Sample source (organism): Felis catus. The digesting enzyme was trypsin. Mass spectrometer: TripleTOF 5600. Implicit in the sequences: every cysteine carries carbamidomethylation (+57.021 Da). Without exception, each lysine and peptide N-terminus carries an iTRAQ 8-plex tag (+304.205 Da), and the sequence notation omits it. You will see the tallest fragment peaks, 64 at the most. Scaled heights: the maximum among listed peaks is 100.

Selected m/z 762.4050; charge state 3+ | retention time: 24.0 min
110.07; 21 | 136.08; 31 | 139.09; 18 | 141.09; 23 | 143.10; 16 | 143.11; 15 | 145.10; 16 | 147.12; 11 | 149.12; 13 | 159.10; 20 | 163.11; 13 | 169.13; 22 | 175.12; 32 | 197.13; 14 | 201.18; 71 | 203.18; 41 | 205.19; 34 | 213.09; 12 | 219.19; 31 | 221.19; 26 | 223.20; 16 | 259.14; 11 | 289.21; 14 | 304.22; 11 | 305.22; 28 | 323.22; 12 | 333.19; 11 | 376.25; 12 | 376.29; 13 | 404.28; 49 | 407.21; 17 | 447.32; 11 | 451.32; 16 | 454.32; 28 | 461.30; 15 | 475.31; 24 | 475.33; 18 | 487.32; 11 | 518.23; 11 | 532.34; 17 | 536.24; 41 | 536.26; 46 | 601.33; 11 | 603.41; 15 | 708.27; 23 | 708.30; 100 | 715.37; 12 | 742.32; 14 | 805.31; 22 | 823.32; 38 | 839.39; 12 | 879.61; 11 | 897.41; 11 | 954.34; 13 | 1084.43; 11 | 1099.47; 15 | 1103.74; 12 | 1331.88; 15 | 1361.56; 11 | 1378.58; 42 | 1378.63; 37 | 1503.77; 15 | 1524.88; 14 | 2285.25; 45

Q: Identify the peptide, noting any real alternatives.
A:
* VAKPVVEMDGDEMTR | very high, 99%

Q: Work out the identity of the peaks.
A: y6 708.30; b1 404.28; y12 1378.58; y4 536.24; y7 823.32; y1 175.12; b3^2 454.32; b2 475.31; y7-18 805.31; y3 407.21; a1 376.29; b5 1103.74; y2-17 259.14; a3 879.61; y12-17 1361.56; a2 447.32; y4-18 518.23

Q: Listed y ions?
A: y1, y3, y4, y6, y7 and y12.